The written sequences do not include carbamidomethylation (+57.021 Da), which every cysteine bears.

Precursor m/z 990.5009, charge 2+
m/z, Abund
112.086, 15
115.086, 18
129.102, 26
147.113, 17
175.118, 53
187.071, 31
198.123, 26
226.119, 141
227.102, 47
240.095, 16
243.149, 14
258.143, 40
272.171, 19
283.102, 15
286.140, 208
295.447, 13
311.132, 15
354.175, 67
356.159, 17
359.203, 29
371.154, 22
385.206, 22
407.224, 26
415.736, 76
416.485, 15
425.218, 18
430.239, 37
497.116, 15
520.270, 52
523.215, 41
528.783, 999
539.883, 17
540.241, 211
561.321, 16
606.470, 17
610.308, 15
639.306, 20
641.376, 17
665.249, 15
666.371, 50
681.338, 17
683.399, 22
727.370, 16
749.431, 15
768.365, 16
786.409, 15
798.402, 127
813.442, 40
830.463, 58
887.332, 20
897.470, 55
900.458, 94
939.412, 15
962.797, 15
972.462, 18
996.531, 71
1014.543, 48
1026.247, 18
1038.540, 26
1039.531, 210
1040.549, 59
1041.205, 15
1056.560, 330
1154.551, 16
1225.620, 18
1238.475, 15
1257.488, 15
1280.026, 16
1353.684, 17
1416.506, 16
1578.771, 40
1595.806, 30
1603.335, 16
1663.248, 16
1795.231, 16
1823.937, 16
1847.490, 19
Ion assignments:
  175.118 y1 +R
  272.171 y2 +P
  359.203 y3 +S
  430.239 y4 +A
  683.399 y6 +PR
  830.463 y7 +F
  1056.560 y9 +PE
  528.783 y9^2+
  1595.806 y14
  798.402 y14^2+
  897.470 y16^2+ +VV
  187.071 b2 +AD
  286.140 b3 +V
  385.206 b4 +V
  610.308 b6 +PQ
  666.371 y6-17
  813.442 y7-17
  1038.540 y9-18
  1039.531 y9-17
  520.270 y9-17^2+
  1154.551 y10-17
  1225.620 y11-17
  1578.771 y14-17
  258.143 a3
  198.123 internal PQ-28
  226.119 internal PQ
  227.102 internal PE
  354.175 internal PQQ
  540.241 internal PQQAD
  112.086 immonium R-17
Shortlist: {"ADVVPQQADPEFPRASPR": "firm, 99%"}
PTMs: none
Molecular formula: C86H134N26O28
Calculated mass: 1978.9861 Da
Error: +0.6 ppm
Bond coverage: 11 of 17
Order not fixed by the main ion series: A1-D2, P5-Q6, Q7-D9, P10-E11, P13-R14

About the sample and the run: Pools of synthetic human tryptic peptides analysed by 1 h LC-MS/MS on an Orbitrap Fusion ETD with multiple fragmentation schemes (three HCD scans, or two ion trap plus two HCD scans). Sample conditions: run type: standard. Fragmentation | HCD. These are synthetic peptides, not a digest.